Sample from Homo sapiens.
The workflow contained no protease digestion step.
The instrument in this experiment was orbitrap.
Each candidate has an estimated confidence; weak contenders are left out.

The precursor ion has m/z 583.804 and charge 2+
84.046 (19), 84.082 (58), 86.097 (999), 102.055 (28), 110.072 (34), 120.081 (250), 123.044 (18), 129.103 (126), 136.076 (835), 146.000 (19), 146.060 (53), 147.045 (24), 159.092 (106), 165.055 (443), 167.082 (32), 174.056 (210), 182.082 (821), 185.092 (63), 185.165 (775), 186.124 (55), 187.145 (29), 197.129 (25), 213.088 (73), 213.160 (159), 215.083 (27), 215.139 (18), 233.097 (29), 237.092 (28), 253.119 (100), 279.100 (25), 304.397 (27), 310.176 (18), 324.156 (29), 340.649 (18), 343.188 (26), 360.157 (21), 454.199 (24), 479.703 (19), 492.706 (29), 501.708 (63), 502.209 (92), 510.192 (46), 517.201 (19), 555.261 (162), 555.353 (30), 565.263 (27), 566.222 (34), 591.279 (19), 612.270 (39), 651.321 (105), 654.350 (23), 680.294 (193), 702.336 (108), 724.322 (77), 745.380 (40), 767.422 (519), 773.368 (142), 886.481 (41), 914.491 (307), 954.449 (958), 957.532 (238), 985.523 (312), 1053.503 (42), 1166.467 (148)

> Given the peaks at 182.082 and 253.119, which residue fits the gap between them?
Subtraction gives 71.037, which matches the residue mass of alanine (A) (71.037).

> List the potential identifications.
LVWRPDFAY
P(correct): 0.99

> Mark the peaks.
86.097 -> imm(L/I), 120.081 -> imm(F), 136.076 -> imm(Y), 159.092 -> imm(W), 182.082 -> y1, 185.092 -> int PD-CO, 185.165 -> a2, 213.088 -> int PD, 213.160 -> b2, 253.119 -> y2, 343.188 -> int WR, 360.157 -> int PDF, 612.270 -> y5, 767.422 -> b6, 914.491 -> b7, 954.449 -> y7, 957.532 -> a8, 985.523 -> b8

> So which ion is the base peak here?
The ion observed at m/z 86.097 is imm(L/I). It represents the immonium ion of leucine or isoleucine.